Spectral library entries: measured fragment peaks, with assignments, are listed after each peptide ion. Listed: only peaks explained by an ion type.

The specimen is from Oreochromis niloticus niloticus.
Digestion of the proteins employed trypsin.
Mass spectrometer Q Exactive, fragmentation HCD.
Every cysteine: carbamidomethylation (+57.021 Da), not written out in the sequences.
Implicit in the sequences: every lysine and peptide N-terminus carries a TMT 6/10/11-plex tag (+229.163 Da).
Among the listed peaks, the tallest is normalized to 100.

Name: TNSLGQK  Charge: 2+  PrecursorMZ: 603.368
230.1707	100	cleaved tag
303.2236	8	a1+
331.2183	13	b1+
376.2767	31	y1+
445.2613	7	b2+
504.3367	7	y2+
532.2939	10	b3+
561.3575	18	y3+
594.3664	10	parent-H2O++
594.8572	15	parent-NH3++
617.3810	5	a4+
645.3785	8	b4+
674.4424	6	y4+
761.4743	7	y5+
830.4600	7	b6+
875.5154	12	y6+
Confidence: 0.99